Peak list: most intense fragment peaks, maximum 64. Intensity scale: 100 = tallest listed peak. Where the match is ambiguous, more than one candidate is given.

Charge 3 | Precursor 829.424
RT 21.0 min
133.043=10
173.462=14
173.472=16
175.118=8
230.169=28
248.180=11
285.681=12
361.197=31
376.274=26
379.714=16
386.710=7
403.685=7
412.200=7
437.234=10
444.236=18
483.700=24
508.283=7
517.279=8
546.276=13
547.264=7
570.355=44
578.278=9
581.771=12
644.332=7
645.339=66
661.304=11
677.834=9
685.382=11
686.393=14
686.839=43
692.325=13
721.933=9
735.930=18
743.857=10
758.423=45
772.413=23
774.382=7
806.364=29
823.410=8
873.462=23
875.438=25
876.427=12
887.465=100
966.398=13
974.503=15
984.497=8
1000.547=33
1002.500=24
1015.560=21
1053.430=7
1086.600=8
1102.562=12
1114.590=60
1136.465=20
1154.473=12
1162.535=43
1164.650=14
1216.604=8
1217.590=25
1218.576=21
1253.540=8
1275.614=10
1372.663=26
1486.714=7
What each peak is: 376.27 -> y1 +K(tmt) | 570.36 -> y2 +H(cam) | 285.68 -> y2²⁺ | 685.38 -> y3 +D | 772.41 -> y4 +S | 386.71 -> y4²⁺ | 873.46 -> y5 +T | 437.23 -> y5²⁺ | 1002.50 -> y6 +E | 1162.54 -> y7 +C(cam) | 581.77 -> y7²⁺ | 1275.61 -> y8 +L | 1372.66 -> y9 +P | 686.84 -> y9²⁺ | 1486.71 -> y10 +N | 743.86 -> y10²⁺ | 517.28 -> b3 +(tmt)-DAT | 645.34 -> b4 +Q | 758.42 -> b5 +I | 887.47 -> b6 +E | 1000.55 -> b7 +I | 1114.59 -> b8 +N | 984.50 -> y6-H2O | 677.83 -> y9-H2O²⁺ | 1086.60 -> a8 | 133.04 -> C(cam) immonium | 230.17 -> whole tag
Suggested sequence: (tmt)-DATQIEINPLC(cam)ETSDH(cam)K(tmt)
Confidence: 0.90
Chemical formula: C99[13C]8H174N26[15N]2O37S
Calculated mass: 2485.2524 Da
Matched intensity: 58%
Cleavages seen: 14 of 16
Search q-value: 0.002
From protein: Succinate--CoA ligase [ADP-forming] subunit beta, mitochondrial (CTHT_0005390, G0RY46)
Residues: 678-694
Species: Chaetomium thermophilum
Precursor neutral mass: 2485.250 Da
Residues whose order the peaks leave open: D1-T3

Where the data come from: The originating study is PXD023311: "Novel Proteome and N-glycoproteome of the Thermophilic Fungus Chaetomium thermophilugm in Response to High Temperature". Species of origin: Thermochaetoides thermophila. Experimental condition: strain: CGMCC 3.17990; material: mycelium; medium: CCM medium; time: 3 days growth; temperature: 30, 50 and 55 °C mixed in one TMT set; fraction: 7. The digest was prepared with trypsin. Measured on Q Exactive Plus (HCD).